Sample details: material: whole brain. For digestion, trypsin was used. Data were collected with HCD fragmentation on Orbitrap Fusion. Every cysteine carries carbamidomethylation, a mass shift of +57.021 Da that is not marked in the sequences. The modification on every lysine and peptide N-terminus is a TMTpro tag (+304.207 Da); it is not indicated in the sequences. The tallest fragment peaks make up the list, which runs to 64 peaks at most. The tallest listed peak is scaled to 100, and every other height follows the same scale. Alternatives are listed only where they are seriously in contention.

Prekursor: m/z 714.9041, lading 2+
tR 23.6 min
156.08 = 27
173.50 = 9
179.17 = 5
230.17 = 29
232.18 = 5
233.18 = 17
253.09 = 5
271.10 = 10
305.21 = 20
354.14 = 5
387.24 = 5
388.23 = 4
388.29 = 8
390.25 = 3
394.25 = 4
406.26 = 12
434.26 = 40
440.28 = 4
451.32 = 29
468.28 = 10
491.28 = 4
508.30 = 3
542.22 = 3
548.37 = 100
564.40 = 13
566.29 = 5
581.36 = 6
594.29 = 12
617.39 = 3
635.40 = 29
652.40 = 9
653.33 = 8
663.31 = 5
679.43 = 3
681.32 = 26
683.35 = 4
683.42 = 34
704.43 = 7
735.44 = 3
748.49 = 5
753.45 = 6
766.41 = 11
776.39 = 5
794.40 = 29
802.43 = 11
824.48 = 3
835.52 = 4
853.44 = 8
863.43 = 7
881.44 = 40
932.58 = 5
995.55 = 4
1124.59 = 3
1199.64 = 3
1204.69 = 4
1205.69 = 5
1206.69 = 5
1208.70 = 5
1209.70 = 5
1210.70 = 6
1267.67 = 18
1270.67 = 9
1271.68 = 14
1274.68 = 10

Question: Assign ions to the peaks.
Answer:
548.37 y2
434.26 b1
881.44 b5
635.40 y3
451.32 y1
794.40 b4
681.32 b3
305.21 cleaved tag
406.26 a1
594.29 b2
766.41 a4
653.33 a3
853.44 a5
863.43 b5-H2O
776.39 b4-H2O
663.31 b3-H2O
566.29 a2
748.49 y4
995.55 y6
835.52 y5
617.39 y3-H2O

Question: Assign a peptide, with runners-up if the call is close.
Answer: ECSLSPK (firm)

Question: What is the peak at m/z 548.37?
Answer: The identity of the m/z 548.37 peak is y2: the last 2 residues (PK), charge 1+.

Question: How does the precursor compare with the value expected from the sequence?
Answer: -0.2 ppm, based on a calculated m/z of 714.9042.

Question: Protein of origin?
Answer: Dematin actin binding protein (Dmtn, A0A8I6AT61), residues 83 to 89 (not unique: other genes encoding it, 1).

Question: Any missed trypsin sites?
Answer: There are none.